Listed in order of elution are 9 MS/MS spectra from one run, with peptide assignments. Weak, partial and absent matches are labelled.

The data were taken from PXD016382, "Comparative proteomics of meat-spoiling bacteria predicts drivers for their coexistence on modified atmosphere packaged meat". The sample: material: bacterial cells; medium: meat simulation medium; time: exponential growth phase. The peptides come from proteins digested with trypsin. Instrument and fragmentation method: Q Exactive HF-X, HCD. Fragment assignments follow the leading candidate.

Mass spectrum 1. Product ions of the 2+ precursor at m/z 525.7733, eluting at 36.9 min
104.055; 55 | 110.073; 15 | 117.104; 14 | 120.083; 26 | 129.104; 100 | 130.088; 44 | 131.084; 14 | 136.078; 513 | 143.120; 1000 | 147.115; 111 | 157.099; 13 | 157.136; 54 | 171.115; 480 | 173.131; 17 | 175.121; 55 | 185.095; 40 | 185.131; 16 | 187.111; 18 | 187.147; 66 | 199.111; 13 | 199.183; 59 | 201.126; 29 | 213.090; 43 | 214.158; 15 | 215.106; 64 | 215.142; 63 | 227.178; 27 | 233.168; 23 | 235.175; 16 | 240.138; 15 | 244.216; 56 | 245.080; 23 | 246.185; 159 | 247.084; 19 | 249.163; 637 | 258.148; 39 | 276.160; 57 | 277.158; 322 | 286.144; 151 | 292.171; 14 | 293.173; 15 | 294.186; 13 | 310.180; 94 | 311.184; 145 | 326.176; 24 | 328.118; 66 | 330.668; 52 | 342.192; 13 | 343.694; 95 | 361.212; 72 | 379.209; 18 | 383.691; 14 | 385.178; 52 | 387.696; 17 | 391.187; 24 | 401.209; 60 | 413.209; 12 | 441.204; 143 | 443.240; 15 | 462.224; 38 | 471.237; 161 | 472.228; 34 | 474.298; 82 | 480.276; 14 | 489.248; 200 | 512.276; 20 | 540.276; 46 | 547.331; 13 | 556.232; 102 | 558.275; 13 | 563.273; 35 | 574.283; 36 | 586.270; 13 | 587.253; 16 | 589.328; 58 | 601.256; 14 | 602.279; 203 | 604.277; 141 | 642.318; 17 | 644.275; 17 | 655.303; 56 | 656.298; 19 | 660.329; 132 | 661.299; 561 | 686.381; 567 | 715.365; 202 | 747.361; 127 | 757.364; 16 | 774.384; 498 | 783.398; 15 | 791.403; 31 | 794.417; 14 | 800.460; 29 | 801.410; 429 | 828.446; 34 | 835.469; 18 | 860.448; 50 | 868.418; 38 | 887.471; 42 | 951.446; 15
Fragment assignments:
175.12 → y1
489.25 → y4
604.28 → y5
661.30 → y6
774.38 → y7
387.70 → y7(2+)
887.47 → y8
277.16 → b2
471.24 → y4-H2O
586.27 → y5-H2O
587.25 → y5-NH3
644.28 → y6-NH3
757.36 → y7-NH3
249.16 → a2
286.14 → internal IGN[+0.9840]
136.08 → imm Y
Candidate: YLIGN[+0.9840]GQER
Confidence: confident, 99%
Cleavages seen: 6 of 8

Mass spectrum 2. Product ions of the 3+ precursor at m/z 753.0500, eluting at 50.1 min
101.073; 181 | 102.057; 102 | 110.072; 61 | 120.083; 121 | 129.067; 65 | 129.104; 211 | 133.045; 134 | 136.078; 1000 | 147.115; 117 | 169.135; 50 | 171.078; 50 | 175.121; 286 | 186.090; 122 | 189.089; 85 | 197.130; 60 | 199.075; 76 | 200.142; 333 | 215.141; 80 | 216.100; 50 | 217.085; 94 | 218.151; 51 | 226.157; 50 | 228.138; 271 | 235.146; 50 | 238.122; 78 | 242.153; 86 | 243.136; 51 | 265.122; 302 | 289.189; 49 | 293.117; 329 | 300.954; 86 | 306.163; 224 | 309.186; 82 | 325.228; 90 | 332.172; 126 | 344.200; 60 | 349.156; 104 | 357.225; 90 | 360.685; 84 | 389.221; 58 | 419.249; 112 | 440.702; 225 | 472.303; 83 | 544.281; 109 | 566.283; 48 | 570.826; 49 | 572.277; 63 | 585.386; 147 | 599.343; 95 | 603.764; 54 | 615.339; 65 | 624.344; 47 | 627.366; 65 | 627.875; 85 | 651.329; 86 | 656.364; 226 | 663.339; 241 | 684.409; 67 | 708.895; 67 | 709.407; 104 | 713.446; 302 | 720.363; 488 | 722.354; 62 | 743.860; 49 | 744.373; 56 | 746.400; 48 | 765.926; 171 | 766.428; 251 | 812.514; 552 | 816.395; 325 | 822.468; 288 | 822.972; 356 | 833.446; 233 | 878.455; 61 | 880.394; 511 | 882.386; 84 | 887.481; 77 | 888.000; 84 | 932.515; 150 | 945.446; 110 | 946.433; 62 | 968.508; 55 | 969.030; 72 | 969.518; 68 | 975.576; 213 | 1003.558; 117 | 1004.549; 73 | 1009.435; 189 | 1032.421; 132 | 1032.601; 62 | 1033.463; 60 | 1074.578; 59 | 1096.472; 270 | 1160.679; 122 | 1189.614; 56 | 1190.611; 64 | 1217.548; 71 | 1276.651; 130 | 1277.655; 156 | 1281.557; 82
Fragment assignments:
175.12 → y1
306.16 → y2
419.25 → y3
566.28 → y4
663.34 → y5
332.17 → y5(2+)
720.36 → y6
360.69 → y6(2+)
880.39 → y7
440.70 → y7(2+)
1009.44 → y8
1096.47 → y9
1281.56 → y11
226.16 → b2
325.23 → b3
472.30 → b4
585.39 → b5
713.45 → b6
357.23 → b6(2+)
812.51 → b7
975.58 → b8
1032.60 → b9
624.34 → b11(2+)
599.34 → y5-CH4SO
656.36 → y6-CH4SO
816.40 → y7-CH4SO
945.45 → y8-CH4SO
603.76 → y10-H2O(2+)
1217.55 → y11-CH4SO
228.14 → b4-NH3(2+)
615.34 → b11-H2O(2+)
169.14 → internal PV-CO
186.09 → internal GQ
189.09 → internal SE-CO
197.13 → internal PV
199.08 → internal SE-H2O
216.10 → internal QS
217.09 → internal SE
242.15 → internal LQ
344.20 → internal PVF
349.16 → internal YGQ
389.22 → internal FLQ
101.07 → imm Q
102.06 → imm E
120.08 → imm F
133.05 → imm C(cam)
136.08 → imm Y
Candidate: KPVFLQVYGQSEC[+57.0215]GPM[+15.9949]IMR selected as M+1
Confidence: confident, 98%
Cleavages seen: 17 of 18

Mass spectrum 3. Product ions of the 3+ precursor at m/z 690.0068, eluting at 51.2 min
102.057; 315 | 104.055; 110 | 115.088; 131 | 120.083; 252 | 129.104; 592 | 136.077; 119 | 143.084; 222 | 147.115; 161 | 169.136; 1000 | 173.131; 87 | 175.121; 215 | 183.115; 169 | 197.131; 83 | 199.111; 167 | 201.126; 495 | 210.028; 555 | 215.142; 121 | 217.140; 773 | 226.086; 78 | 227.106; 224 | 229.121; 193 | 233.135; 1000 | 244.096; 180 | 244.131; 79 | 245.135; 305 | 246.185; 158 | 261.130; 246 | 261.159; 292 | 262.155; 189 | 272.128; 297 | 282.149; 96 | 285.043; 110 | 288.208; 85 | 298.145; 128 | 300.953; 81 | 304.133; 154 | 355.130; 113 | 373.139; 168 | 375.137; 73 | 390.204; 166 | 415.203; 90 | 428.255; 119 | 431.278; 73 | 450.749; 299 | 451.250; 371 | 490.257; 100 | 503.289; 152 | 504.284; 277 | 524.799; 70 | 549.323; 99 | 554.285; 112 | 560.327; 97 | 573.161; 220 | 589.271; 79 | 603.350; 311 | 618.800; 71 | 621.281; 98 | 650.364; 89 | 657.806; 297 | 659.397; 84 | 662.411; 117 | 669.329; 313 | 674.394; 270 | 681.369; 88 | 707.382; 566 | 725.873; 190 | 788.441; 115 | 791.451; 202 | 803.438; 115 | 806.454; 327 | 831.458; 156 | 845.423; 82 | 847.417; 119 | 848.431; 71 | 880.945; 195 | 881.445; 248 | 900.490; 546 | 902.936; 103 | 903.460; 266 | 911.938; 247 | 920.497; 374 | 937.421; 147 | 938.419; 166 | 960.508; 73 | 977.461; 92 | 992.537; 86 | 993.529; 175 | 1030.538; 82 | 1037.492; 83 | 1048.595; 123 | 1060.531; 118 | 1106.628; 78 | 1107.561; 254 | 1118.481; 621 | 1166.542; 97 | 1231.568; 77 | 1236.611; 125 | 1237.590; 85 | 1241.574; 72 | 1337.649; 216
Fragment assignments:
175.12 → y1
431.28 → y3
560.33 → y4
659.40 → y5
788.44 → y6
903.46 → y7
1107.56 → y9
554.29 → y9(2+)
1236.61 → y10
618.80 → y10(2+)
1337.65 → y11
669.33 → y11(2+)
725.87 → y12(2+)
847.42 → y14(2+)
911.94 → y15(2+)
977.46 → y16(2+)
245.14 → b2
902.94 → y15-H2O(2+)
217.14 → a2
102.06 → imm E
104.06 → imm M
120.08 → imm F
Candidate: LMENEITEGFDEVEQKR selected as M+1
Confidence: confident, 99%
Cleavages seen: 13 of 16

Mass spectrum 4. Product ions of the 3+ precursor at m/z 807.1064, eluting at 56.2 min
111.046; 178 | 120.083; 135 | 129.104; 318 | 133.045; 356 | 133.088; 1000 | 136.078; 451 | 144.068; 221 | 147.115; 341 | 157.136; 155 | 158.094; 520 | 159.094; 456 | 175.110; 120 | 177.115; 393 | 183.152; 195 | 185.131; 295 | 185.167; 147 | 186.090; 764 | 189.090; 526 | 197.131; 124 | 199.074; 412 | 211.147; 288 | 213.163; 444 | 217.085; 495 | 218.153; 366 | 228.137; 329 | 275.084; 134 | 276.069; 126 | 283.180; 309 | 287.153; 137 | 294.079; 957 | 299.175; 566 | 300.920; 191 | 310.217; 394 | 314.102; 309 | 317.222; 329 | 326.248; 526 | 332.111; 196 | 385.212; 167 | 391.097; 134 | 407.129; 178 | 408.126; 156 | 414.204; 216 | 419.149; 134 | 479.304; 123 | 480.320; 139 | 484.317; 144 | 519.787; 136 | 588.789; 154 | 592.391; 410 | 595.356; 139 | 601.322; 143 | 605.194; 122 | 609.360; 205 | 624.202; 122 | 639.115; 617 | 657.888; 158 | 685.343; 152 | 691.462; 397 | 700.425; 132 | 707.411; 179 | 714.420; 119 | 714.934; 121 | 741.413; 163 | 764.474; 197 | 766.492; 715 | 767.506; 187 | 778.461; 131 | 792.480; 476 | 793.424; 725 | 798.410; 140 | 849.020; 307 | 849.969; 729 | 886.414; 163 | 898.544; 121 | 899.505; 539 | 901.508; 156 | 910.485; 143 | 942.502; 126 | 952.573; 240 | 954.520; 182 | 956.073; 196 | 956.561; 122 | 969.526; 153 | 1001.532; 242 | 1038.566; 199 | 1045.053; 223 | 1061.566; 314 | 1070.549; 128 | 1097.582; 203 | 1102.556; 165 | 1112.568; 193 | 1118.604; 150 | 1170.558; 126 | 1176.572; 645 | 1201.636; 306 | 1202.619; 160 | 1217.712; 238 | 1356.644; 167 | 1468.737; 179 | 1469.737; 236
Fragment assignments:
294.08 → y2
408.13 → y3
624.20 → y5
185.13 → b2
1217.71 → b11
609.36 → b11(2+)
657.89 → b12(2+)
714.42 → b13(2+)
792.48 → b15(2+)
849.02 → b16(2+)
898.54 → b17(2+)
956.07 → b18(2+)
276.07 → y2-H2O
391.10 → y3-NH3
157.14 → a2
133.05 → imm C(cam)
Candidate: IAVQEAHKLNIPIVGIVDTNC[+57.0215]D
Confidence: probable, 90%
Cleavages seen: 10 of 21

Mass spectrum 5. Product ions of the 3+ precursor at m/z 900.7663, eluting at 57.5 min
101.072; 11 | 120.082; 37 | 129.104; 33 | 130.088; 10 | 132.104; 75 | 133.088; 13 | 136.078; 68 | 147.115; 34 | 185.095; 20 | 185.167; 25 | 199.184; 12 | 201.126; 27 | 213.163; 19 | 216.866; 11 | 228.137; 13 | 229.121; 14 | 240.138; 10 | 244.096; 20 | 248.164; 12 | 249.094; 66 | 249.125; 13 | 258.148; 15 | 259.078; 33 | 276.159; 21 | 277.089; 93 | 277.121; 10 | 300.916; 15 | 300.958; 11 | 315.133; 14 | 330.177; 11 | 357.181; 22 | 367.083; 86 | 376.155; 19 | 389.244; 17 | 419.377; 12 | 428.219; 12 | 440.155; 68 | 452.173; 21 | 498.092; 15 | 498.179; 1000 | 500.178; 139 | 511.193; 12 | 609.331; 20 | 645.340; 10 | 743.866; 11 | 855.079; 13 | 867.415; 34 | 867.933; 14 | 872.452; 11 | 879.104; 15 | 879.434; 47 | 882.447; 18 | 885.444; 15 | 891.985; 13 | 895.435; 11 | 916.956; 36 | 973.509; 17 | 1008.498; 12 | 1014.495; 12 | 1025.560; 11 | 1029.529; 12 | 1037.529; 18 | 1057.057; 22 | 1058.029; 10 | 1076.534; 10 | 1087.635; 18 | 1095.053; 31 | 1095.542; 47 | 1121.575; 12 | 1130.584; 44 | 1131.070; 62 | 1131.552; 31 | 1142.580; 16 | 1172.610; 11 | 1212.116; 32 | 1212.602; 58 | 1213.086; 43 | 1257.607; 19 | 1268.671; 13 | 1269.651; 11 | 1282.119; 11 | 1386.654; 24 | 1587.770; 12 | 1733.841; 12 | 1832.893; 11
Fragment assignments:
147.12 → y1
276.16 → y2
389.24 → y3
609.33 → y5
885.44 → y7
1014.50 → y8
1142.58 → y9
1257.61 → y10
1386.65 → y11
1733.84 → y14
867.42 → y14(2+)
1832.89 → y15
916.96 → y15(2+)
973.51 → y16(2+)
1037.53 → y17(2+)
1095.05 → y18(2+)
1130.58 → y19(2+)
1212.12 → y20(2+)
277.09 → b2
440.16 → b3
511.19 → b4
129.10 → y1-H2O
130.09 → y1-NH3
258.15 → y2-H2O
1121.58 → y19-H2O(2+)
259.08 → b2-H2O
376.16 → b3-CH4SO
249.09 → a2
315.13 → internal ADQ
357.18 → internal DQI
428.22 → internal ADQI
101.07 → imm Q
120.08 → imm F
136.08 → imm Y
Candidate: M[+15.9949]EYADQIVFTVEDKEFEGYIEK selected as M+1
Confidence: probable, 95%
Cleavages seen: 16 of 21

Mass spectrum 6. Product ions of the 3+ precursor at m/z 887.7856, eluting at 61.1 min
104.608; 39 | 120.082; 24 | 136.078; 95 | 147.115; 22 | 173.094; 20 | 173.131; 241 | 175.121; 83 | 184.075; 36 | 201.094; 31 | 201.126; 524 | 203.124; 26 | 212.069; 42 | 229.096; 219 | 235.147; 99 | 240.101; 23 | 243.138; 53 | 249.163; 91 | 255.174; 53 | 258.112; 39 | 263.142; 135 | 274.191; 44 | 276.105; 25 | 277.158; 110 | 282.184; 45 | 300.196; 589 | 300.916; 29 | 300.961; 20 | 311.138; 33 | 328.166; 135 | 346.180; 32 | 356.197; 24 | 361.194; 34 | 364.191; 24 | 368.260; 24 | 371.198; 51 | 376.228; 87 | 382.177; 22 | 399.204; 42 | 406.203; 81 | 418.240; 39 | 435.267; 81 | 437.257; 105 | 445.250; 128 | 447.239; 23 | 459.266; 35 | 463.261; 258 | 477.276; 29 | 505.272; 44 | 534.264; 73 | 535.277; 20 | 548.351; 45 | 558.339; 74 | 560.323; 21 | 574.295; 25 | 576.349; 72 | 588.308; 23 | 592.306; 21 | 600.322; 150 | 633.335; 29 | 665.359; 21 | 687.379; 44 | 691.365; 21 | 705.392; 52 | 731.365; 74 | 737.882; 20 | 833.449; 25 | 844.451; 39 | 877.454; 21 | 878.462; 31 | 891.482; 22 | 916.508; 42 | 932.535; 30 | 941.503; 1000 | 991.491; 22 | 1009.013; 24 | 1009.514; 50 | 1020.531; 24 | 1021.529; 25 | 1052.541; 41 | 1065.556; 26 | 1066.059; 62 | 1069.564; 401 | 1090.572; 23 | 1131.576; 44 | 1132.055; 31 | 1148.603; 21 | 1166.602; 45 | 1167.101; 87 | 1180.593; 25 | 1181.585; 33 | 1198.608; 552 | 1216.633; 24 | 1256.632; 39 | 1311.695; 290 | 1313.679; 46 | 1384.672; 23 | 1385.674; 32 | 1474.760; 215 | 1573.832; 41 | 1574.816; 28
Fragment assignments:
147.12 → y1
665.36 → y5
991.49 → y7
1131.58 → y18(2+)
1216.63 → y20(2+)
229.10 → b2
328.17 → b3
399.20 → b4
406.20 → y6-NH3(2+)
212.07 → b2-NH3
311.14 → b3-NH3
382.18 → b4-NH3
1052.54 → b10-H2O
120.08 → imm F
136.08 → imm Y
Candidate: NNVAMLN[+0.9840]QLADENIKYYFELEK selected as M+1
Confidence: unlikely, 30%
Could also be: NNVAMLNQLADEN[+0.9840]IKYYFELEK selected as M+1 (unlikely, 25%); NNVAMLNQLADENIKYYFELEK selected as M+2 (unlikely, 20%); NNVAMLNQ[+0.9840]LADENIKYYFELEK selected as M+1 (unlikely, 5%)
Either deamidation, or the instrument picked a heavier isotope.

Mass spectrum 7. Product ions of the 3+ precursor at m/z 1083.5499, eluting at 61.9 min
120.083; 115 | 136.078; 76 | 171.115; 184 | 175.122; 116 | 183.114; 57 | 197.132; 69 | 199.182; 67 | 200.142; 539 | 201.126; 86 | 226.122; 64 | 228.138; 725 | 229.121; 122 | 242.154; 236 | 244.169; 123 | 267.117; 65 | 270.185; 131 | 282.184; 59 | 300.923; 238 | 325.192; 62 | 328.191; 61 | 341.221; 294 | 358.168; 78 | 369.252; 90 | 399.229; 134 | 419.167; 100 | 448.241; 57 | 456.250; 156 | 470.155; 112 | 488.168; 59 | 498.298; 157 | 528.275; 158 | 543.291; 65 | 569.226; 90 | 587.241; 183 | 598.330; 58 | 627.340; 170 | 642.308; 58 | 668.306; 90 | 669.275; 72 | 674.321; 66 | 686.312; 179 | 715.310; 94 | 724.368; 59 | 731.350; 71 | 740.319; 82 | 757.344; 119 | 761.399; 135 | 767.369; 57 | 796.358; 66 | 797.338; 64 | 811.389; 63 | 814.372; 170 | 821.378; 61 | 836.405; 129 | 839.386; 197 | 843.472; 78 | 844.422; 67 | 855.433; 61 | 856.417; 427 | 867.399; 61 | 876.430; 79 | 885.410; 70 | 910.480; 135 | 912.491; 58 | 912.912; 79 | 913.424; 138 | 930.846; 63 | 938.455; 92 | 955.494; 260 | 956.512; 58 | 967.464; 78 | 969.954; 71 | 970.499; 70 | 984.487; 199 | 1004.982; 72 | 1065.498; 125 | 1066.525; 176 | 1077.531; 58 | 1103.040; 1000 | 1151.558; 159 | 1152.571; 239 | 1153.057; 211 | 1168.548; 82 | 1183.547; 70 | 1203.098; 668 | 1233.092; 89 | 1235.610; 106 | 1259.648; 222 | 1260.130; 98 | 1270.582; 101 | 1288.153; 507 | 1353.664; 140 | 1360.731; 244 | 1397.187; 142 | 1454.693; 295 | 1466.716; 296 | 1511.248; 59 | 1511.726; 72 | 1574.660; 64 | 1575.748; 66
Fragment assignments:
175.12 → y1
448.24 → y3
761.40 → y6
876.43 → y7
1168.55 → y9
1574.66 → y13
912.91 → y15(2+)
1004.98 → y17(2+)
1103.04 → y19(2+)
1152.57 → y20(2+)
1203.10 → y21(2+)
1259.65 → y22(2+)
1288.15 → y23(2+)
1353.66 → y24(2+)
1397.19 → y25(2+)
1454.69 → y26(2+)
1511.25 → y27(2+)
228.14 → b2
341.22 → b3
456.25 → b4
543.29 → b5
674.32 → b6
731.35 → b7
844.42 → b8
1235.61 → b23-H2O(2+)
200.14 → a2
1077.53 → parent-H2O(3+)
171.12 → internal GI
183.11 → internal TV-H2O
197.13 → internal VP
201.13 → internal TV
229.12 → internal ID
136.08 → imm Y
Candidate: NLIDSMGITVPVALHLD[-18.0106]HGDYEDALEC[+57.0215]IR
Confidence: possible, 45%
Could also be: NLIDSMGITVPVALHLDHGD[-18.0106]YEDALEC[+57.0215]IR (possible, 45%)
These differ only in where the modification sits.

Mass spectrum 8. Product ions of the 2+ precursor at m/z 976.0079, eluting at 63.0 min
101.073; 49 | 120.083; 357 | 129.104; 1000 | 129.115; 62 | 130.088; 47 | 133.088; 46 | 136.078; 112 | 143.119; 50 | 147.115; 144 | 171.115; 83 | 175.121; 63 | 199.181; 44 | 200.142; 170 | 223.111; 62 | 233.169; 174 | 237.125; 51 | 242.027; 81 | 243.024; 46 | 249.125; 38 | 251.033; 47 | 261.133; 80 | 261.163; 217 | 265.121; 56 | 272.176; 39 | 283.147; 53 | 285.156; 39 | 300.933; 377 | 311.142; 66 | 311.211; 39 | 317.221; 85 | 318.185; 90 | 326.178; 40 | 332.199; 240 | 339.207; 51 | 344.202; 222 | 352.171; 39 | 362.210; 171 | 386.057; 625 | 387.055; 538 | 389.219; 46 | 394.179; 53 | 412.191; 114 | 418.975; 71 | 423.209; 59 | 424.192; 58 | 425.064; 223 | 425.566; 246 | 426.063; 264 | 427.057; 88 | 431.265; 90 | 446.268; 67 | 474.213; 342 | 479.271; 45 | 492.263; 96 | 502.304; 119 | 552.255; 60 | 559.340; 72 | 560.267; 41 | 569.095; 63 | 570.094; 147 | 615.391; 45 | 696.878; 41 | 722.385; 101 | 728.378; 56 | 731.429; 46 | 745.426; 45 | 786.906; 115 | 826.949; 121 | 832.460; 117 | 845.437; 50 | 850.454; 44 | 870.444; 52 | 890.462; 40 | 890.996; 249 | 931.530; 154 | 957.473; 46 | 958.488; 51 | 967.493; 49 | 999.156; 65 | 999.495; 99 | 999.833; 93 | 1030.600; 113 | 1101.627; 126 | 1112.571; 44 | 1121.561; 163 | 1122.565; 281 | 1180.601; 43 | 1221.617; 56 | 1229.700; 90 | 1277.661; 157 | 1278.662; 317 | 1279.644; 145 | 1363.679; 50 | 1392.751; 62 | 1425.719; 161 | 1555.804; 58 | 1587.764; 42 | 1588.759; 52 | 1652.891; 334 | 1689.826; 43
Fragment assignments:
147.12 → y1
332.20 → y3
431.27 → y4
502.30 → y5
615.39 → y6
845.44 → y8
1121.56 → y10
1277.66 → y12
1587.76 → y14
261.16 → b2
362.21 → b3
129.10 → y1-H2O
130.09 → y1-NH3
957.47 → y9-NH3
344.20 → b3-H2O
233.17 → a2
101.07 → imm Q
120.08 → imm F
136.08 → imm Y
1122.57 → y10 isotope
1278.66 → y12 isotope
1588.76 → y14 isotope
Candidate: IFTYFGVFEDDIAVGQK selected as M+2
Confidence: confident, 99%
Cleavages seen: 10 of 16

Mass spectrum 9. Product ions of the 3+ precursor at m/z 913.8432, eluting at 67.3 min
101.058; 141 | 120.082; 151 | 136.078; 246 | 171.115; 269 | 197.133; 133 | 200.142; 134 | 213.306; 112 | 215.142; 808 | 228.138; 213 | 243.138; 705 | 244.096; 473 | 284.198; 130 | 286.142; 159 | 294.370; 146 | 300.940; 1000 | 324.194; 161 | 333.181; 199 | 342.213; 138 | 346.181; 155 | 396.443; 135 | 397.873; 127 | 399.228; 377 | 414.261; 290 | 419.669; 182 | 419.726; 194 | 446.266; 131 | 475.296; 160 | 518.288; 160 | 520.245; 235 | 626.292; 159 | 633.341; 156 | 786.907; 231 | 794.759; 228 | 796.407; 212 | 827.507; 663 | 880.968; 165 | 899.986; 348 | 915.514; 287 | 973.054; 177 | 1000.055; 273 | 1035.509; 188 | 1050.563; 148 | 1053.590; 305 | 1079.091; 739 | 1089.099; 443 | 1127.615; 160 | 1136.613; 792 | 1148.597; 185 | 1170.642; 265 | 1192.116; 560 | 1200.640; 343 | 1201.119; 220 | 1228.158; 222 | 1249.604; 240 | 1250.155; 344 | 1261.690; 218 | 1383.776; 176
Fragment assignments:
475.30 → y4
827.51 → y8
414.26 → y8(2+)
915.51 → y17(2+)
1053.59 → y19(2+)
1089.10 → y20(2+)
1170.64 → y21(2+)
1228.16 → y22(2+)
171.12 → b2
284.20 → b3
399.23 → b4
286.14 → internal GLD
120.08 → imm F
136.08 → imm Y
Candidate: LGLDYAYLAFEVGKEELPAAIQSIK selected as M+1
Confidence: probable, 90%
Cleavages seen: 8 of 24